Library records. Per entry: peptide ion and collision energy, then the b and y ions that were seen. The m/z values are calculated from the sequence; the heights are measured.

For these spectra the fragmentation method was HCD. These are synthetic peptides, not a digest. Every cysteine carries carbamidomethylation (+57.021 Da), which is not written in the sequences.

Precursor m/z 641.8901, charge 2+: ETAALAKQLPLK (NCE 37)
| 147.113 | 1.000 | "y1",
| 231.098 | 0.136 | "b2",
| 260.197 | 0.142 | "y2",
| 302.135 | 0.242 | "b3",
| 357.250 | 0.670 | "y3",
| 373.172 | 0.193 | "b4",
| 399.266 | 0.135 | "y7++",
| 470.334 | 0.149 | "y4",
| 526.845 | 0.160 | "y10++",
| 598.392 | 0.117 | "y5",
| 726.487 | 0.185 | "y6",
| 797.524 | 0.498 | "y7",
| 910.608 | 0.180 | "y8",
| 981.646 | 0.155 | "y9"

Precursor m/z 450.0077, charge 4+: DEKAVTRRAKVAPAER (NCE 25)
| 175.119 | 0.074 | "y1",
| 236.629 | 0.183 | "y4++",
| 245.077 | 0.060 | "b2",
| 272.142 | 0.013 | "b5++",
| 272.148 | 0.013 | "y5++",
| 304.162 | 0.014 | "y2",
| 343.193 | 0.007 | "b9+++",
| 373.172 | 0.006 | "b3",
| 375.199 | 0.050 | "y3",
| 385.891 | 0.010 | "b10+++",
| 418.914 | 0.022 | "b11+++",
| 418.918 | 0.022 | "y11+++",
| 421.248 | 1.000 | "y8++",
| 442.593 | 0.196 | "b12+++",
| 451.941 | 0.023 | "y12+++",
| 472.251 | 0.145 | "y4",
| 474.944 | 0.054 | "b13+++",
| 475.620 | 0.241 | "y13+++",
| 498.623 | 0.037 | "b14+++",
| 518.318 | 0.667 | "y14+++",
| 541.637 | 0.079 | "b15+++",
| 543.289 | 0.016 | "y5",
| 561.332 | 0.080 | "y15+++",
| 578.333 | 0.009 | "b10++",
| 663.386 | 0.065 | "b12++"

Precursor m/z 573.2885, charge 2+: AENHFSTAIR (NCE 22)
| 175.119 | 0.141 | "y1",
| 201.087 | 0.072 | "b2",
| 288.203 | 0.015 | "y2",
| 315.130 | 0.047 | "b3",
| 359.240 | 0.042 | "y3",
| 416.227 | 0.275 | "y7++",
| 452.189 | 0.245 | "b4",
| 460.288 | 0.050 | "y4",
| 473.249 | 1.000 | "y8++",
| 537.770 | 0.116 | "y9++",
| 547.320 | 0.398 | "y5",
| 599.257 | 0.257 | "b5",
| 686.289 | 0.036 | "b6",
| 694.388 | 0.473 | "y6",
| 787.337 | 0.009 | "b7",
| 831.447 | 0.113 | "y7",
| 858.374 | 0.047 | "b8",
| 945.490 | 0.078 | "y8",
| 971.458 | 0.079 | "b9"

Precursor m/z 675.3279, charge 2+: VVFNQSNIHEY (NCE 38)
| 182.081 | 0.056 | "y1",
| 199.144 | 0.690 | "b2",
| 311.124 | 0.036 | "y2",
| 346.213 | 0.038 | "b3",
| 445.704 | 0.008 | "y7++",
| 448.183 | 1.000 | "y3",
| 460.255 | 0.019 | "b4",
| 502.725 | 0.003 | "y8++",
| 561.267 | 0.105 | "y4",
| 588.314 | 0.009 | "b5",
| 675.310 | 0.087 | "y5",
| 762.342 | 0.172 | "y6",
| 890.400 | 0.047 | "y7",
| 1004.443 | 0.096 | "y8",
| 1151.512 | 0.091 | "y9",
| 1250.580 | 0.006 | "y10"

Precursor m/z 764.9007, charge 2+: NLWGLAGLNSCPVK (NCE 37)
| 147.113 | 0.720 | "y1",
| 228.134 | 0.486 | "b2",
| 246.181 | 0.168 | "y2",
| 343.234 | 1.000 | "y3",
| 414.214 | 0.403 | "b3",
| 471.235 | 0.185 | "b4",
| 503.265 | 0.159 | "y4",
| 590.297 | 0.163 | "y5",
| 704.340 | 0.176 | "y6",
| 817.424 | 0.099 | "y7",
| 874.445 | 0.578 | "y8",
| 945.482 | 0.586 | "y9",
| 1058.566 | 0.113 | "y10",
| 1115.588 | 0.561 | "y11"

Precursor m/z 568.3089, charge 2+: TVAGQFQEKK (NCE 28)
| 147.113 | 0.086 | "y1",
| 201.123 | 0.454 | "b2",
| 272.160 | 0.058 | "b3",
| 275.208 | 0.094 | "y2",
| 468.251 | 0.708 | "y8++",
| 517.785 | 0.145 | "y9++",
| 864.457 | 0.271 | "y7",
| 935.495 | 1.000 | "y8"

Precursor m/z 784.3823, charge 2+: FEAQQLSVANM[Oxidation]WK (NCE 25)
| 147.113 | 0.059 | "y1",
| 277.118 | 0.437 | "b2",
| 333.192 | 0.094 | "y2",
| 348.155 | 0.176 | "b3",
| 476.214 | 0.188 | "b4",
| 480.228 | 0.086 | "y3",
| 482.750 | 0.004 | "y8++",
| 546.779 | 0.048 | "y9++",
| 594.270 | 0.241 | "y4",
| 604.273 | 0.185 | "b5",
| 610.808 | 0.083 | "y10++",
| 646.327 | 0.152 | "y11++",
| 665.308 | 0.481 | "y5",
| 710.848 | 0.015 | "y12++",
| 717.357 | 0.206 | "b6",
| 764.376 | 0.268 | "y6",
| 804.389 | 0.046 | "b7",
| 851.408 | 1.000 | "y7",
| 903.457 | 0.048 | "b8",
| 964.492 | 0.579 | "y8",
| 974.494 | 0.038 | "b9",
| 1088.537 | 0.006 | "b10",
| 1092.551 | 0.449 | "y9",
| 1220.609 | 0.102 | "y10",
| 1235.573 | 0.026 | "b11",
| 1291.646 | 0.190 | "y11",
| 1420.689 | 0.007 | "y12",
| 1421.652 | 0.012 | "b12"

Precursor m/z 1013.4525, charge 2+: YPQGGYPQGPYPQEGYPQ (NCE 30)
| 147.076 | 0.121 | "y1",
| 244.129 | 1.000 | "y2",
| 261.123 | 0.014 | "b2",
| 389.182 | 0.010 | "b3",
| 407.193 | 0.026 | "y3",
| 446.203 | 0.012 | "b4",
| 464.214 | 0.004 | "y4",
| 503.225 | 0.039 | "b5",
| 593.257 | 0.005 | "y5",
| 666.288 | 0.081 | "b6",
| 763.341 | 0.008 | "b7",
| 818.368 | 0.041 | "y7",
| 891.400 | 0.040 | "b8",
| 948.421 | 0.027 | "b9",
| 1045.474 | 0.020 | "b10",
| 1078.484 | 0.003 | "y9",
| 1135.505 | 0.010 | "y10",
| 1208.537 | 0.097 | "b11",
| 1263.564 | 0.003 | "y11",
| 1305.590 | 0.002 | "b12",
| 1360.617 | 0.013 | "y12",
| 1433.648 | 0.007 | "b13",
| 1562.691 | 0.004 | "b14",
| 1619.713 | 0.007 | "b15",
| 1765.782 | 0.004 | "y16",
| 1782.776 | 0.013 | "b16"

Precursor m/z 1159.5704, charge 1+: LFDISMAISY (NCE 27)
| 376.187 | 0.631 | "b3",
| 489.271 | 0.185 | "b4",
| 707.343 | 0.180 | "b6",
| 778.380 | 1.000 | "b7",
| 891.464 | 0.180 | "b8"

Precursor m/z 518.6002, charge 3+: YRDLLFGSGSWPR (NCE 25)
| 175.119 | 0.031 | "y1",
| 229.629 | 0.022 | "y3++",
| 272.172 | 0.205 | "y2",
| 273.145 | 0.028 | "y4++",
| 274.645 | 0.010 | "b4++",
| 301.656 | 0.018 | "y5++",
| 331.187 | 0.030 | "b5++",
| 345.172 | 0.071 | "y6++",
| 373.683 | 0.053 | "y7++",
| 404.721 | 0.050 | "b6++",
| 433.232 | 0.032 | "b7++",
| 435.199 | 0.032 | "b3",
| 447.217 | 0.143 | "y8++",
| 458.251 | 0.223 | "y3",
| 476.748 | 0.030 | "b8++",
| 505.259 | 0.006 | "b9++",
| 545.283 | 0.222 | "y4",
| 548.283 | 0.318 | "b4",
| 602.305 | 0.515 | "y5",
| 661.367 | 1.000 | "b5",
| 689.337 | 0.283 | "y6",
| 690.341 | 0.092 | "b12++",
| 746.358 | 0.672 | "y7",
| 808.435 | 0.324 | "b6",
| 865.457 | 0.180 | "b7",
| 893.426 | 0.173 | "y8",
| 952.489 | 0.037 | "b8",
| 1009.510 | 0.035 | "b9",
| 1096.542 | 0.018 | "b10"

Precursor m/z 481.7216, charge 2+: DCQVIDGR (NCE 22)
| 175.119 | 0.053 | "y1",
| 230.629 | 0.011 | "y4++",
| 232.140 | 0.295 | "y2",
| 276.065 | 0.709 | "b2",
| 344.193 | 0.081 | "y6++",
| 347.167 | 0.381 | "y3",
| 404.123 | 0.499 | "b3",
| 424.208 | 0.185 | "y7++",
| 460.251 | 1.000 | "y4",
| 503.192 | 0.457 | "b4",
| 559.320 | 0.765 | "y5",
| 616.276 | 0.078 | "b5",
| 687.378 | 0.918 | "y6",
| 731.303 | 0.021 | "b6",
| 847.409 | 0.036 | "y7"